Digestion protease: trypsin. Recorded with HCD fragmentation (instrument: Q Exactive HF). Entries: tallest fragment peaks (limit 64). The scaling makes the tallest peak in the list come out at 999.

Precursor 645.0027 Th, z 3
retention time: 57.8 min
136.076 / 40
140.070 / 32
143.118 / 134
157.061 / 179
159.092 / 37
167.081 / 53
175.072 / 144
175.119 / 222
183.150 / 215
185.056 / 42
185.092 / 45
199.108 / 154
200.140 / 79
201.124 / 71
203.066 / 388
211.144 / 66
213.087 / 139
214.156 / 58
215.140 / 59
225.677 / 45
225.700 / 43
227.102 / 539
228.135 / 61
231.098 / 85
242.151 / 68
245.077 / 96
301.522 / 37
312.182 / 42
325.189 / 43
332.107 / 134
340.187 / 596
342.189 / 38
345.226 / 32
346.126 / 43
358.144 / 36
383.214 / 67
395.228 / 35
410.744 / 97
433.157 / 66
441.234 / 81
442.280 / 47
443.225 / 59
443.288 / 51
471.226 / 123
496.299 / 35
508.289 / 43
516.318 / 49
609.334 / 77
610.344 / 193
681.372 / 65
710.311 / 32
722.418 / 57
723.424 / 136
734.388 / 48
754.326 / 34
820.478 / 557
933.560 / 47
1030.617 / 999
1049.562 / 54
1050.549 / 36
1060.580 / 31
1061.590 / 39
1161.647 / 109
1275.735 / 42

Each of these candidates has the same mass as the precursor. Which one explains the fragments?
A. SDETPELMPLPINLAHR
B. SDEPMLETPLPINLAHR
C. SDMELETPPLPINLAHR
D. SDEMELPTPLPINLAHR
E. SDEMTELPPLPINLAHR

A, that is, SDETPELMPLPINLAHR.

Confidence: confident
Interpreted peaks: 175.072 = a2, 175.119 = y1, 183.150 = int PL-CO, 185.056 = b2-H2O, 199.108 = int TP, 200.140 = int IN-CO, 203.066 = b2, 211.144 = int PL, 213.087 = int ET-H2O, 227.102 = int PE, 228.135 = int IN, 231.098 = int ET, 245.077 = int DE, 312.182 = y2, 325.189 = int PIN, 332.107 = b3, 340.187 = int PEL, 346.126 = int DET, 383.214 = y3, 410.744 = y7^2+, 433.157 = b4, 441.234 = int TPEL, 471.226 = int PELM, 496.299 = y4, 610.344 = y5, 723.424 = y6, 754.326 = b7-H2O, 820.478 = y7, 933.560 = y8, 1030.617 = y9, 1161.647 = y10